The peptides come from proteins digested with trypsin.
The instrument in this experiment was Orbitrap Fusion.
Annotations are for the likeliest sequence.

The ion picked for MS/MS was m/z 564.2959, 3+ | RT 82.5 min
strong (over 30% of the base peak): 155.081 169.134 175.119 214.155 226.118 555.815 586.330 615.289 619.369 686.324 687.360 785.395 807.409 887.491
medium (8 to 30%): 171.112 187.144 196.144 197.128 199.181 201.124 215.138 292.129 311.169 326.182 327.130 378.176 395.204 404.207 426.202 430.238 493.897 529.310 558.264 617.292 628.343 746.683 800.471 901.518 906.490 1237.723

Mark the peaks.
{"y(1)": 175.119, "int. AGY": 292.129, "y(3)-NH3": 378.176, "y(3)": 395.204, "b(7)(2+)": 404.207, "y(4)": 558.264, "y(5)": 615.289, "y(6)": 686.324, "y(7)": 785.395, "b(7)": 807.409, "b(8)": 906.490}

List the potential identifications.
- VSQHNIQVVAGYYGR (near certain)